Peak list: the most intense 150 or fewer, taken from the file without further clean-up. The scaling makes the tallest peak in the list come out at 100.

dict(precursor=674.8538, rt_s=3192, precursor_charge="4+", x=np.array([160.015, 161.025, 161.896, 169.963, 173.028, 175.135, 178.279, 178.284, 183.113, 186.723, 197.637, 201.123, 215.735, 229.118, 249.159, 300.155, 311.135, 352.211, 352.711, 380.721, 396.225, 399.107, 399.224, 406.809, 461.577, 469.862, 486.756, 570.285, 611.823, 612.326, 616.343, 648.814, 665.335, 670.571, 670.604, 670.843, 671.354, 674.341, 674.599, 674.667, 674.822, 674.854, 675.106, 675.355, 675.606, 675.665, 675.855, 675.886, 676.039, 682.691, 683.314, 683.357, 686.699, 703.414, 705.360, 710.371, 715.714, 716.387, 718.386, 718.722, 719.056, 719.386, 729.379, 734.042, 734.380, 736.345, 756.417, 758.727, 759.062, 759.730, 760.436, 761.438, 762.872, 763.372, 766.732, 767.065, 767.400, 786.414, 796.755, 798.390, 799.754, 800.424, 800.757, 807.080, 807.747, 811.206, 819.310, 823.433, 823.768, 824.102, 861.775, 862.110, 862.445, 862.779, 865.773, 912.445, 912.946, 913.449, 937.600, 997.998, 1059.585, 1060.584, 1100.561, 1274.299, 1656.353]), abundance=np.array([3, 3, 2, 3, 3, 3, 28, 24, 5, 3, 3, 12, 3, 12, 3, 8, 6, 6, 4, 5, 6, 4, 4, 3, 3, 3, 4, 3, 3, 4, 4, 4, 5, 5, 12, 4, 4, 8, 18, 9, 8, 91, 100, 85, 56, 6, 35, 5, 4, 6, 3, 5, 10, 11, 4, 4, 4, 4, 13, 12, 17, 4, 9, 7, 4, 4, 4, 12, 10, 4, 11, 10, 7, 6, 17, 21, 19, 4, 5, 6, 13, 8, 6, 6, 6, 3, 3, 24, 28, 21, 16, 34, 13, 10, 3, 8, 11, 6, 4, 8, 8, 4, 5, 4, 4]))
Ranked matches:
- LDAVVLSHYHHDHIADIGPLQFAK (confidence 0.90)
Mass error: -0.4 ppm | Matched intensity: 62% | Bond coverage: 11 of 23 | Species: Bacillus subtilis | Order taken from the database: V5-H13, P19-Q21, F22-K24
Peaks accounted for:
183.113  y3++
703.414  y6
352.211  y6++
760.436  y7
380.721  y7++
1059.585  y10
766.732  y20+++
799.754  y21+++
823.433  y22+++
861.775  y23+++
229.118  b2
300.155  b3
399.224  b4
762.872  b13++
570.285  b15+++
912.445  b16++
665.335  b18+++
201.123  a2
670.604  prec-NH3++++
674.854  prec++++
396.225  int GPLQ
352.711  y6++ M+1
675.106  prec++++ M+1
675.355  prec++++ M+2
675.606  prec++++ M+3
761.438  y7 M+1
763.372  b13++ M+1
767.065  y20+++ M+1
767.400  y20+++ M+2
823.768  y22+++ M+1
824.102  y22+++ M+2
862.110  y23+++ M+1
862.445  y23+++ M+2
862.779  y23+++ M+3
912.946  b16++ M+1
913.449  b16++ M+2
1060.584  y10 M+1

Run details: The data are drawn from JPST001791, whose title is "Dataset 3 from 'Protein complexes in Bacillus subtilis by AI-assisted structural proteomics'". organism=Bacillus subtilis subsp. subtilis str. 168. Cells crosslinked in suspension with DSSO, lysed; soluble proteome fractionated by protein SEC into pools; tryptic digestion; crosslinked peptides enriched by SCX and separated by peptide SEC; Orbitrap Fusion Lumos or Q Exactive HF LC-MS/MS. Experimental condition: strain: 168; material: cells, soluble proteome; treatment: in-cell crosslinking with DSSO; extract: crosslinked peptides enriched by cation exchange and size exclusion chromatography. Proteolytic enzyme: trypsin. Tandem mass spectra were obtained on Orbitrap Fusion Lumos.